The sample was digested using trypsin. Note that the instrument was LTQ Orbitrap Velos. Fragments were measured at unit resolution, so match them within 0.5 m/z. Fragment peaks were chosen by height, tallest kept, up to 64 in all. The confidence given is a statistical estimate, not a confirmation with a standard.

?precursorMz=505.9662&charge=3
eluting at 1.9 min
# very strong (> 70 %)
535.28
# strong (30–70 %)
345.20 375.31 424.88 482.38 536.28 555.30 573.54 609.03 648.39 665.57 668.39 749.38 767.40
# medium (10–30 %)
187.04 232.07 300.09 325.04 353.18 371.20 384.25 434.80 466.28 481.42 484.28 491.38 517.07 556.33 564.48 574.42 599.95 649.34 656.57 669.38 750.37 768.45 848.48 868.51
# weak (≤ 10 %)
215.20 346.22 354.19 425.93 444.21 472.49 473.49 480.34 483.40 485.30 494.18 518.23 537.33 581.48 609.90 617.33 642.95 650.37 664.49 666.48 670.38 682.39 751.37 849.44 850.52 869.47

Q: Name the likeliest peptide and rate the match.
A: ADLALALVTLW(kyn)LGR - highly likely

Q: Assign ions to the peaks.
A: [(187.04, "b2"), (232.07, "y2"), (300.09, "b3"), (345.20, "y3"), (353.18, "b4-H2O"), (354.19, "b4-H2O isotope"), (371.20, "b4"), (375.31, "y6²⁺ or b8-H2O²⁺"), (384.25, "b8²⁺"), (424.88, "y7²⁺"), (434.80, "b9²⁺"), (466.28, "b5-H2O"), (481.42, "y8²⁺"), (482.38, "b10-H2O²⁺"), (484.28, "b5"), (485.30, "b5 isotope"), (491.38, "b10²⁺"), (517.07, "y9²⁺"), (535.28, "y4"), (536.28, "y4 isotope"), (555.30, "b6"), (556.33, "b6 isotope"), (564.48, "y10-H2O²⁺"), (573.54, "y10²⁺"), (599.95, "y11-H2O²⁺"), (609.03, "y11²⁺"), (642.95, "b12²⁺"), (648.39, "y5"), (649.34, "y5 isotope"), (656.57, "y12-H2O²⁺"), (665.57, "y12²⁺"), (668.39, "b7"), (669.38, "b7 isotope"), (749.38, "y6"), (750.37, "y6 isotope"), (767.40, "b8"), (768.45, "b8 isotope"), (848.48, "y7"), (849.44, "y7 isotope"), (850.52, "b9-H2O"), (868.51, "b9"), (869.47, "b9 isotope")]

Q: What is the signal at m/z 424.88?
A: The ion observed at m/z 424.88 is y7²⁺. It represents the last 7 residues (VTLWLGR), charge 2+.

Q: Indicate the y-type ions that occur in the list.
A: y2, y3, y4, y5, y6, y7, y8, y9, y10, y11 and y12.